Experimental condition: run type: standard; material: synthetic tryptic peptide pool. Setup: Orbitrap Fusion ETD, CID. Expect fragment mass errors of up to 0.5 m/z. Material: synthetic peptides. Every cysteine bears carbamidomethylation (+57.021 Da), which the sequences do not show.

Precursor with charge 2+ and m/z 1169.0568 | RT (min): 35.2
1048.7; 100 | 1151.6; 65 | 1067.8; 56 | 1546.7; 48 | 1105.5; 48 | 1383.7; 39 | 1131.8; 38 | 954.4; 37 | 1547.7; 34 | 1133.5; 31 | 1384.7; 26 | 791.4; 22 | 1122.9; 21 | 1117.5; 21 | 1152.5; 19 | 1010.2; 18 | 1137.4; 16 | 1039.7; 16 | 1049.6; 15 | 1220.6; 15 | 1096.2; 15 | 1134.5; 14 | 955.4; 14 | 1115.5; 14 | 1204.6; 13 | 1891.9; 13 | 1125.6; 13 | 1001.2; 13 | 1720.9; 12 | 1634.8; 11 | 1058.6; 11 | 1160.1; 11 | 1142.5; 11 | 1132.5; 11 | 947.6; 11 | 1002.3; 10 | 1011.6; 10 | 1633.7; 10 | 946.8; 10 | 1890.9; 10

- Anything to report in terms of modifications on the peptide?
  Nope.

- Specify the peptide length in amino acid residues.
  The peptide has 23 residues.

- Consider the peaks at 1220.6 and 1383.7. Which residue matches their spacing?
  The gap equals 163.1 and corresponds to tyrosine (Y), which has a residue mass of 163.1.

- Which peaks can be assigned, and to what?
  791.4 y9
954.4 y10
955.4 y10 iso1
1010.2 b19++
1039.7 y21-H2O++
1048.7 y21++
1067.8 b20++
1096.2 b21++
1117.5 y11
1131.8 b22++
1133.5 b11
1134.5 b11 iso1
1160.1 precursor-H2O++
1204.6 y12
1220.6 b12
1383.7 b13
1384.7 b13 iso1
1546.7 b14
1547.7 b14 iso1
1633.7 b15
1634.8 b15 iso1
1720.9 b16
1890.9 b18
1891.9 b18 iso1

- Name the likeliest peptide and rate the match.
  LQPVHSPSSSLSYYSSGLQDGAG
Match probability: 0.99

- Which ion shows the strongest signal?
  Ion y21++ is the peak at m/z 1048.7: the last 21 residues (PVHSPSSSLSYYSSGLQDGAG), charge 2+.

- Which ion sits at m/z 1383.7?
  m/z 1383.7 is assigned as b13, that is, the first 13 residues (LQPVHSPSSSLSY), charge 1+.

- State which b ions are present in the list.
  b11, b12, b13, b14, b15, b16, b18, b19, b20, b21 and b22.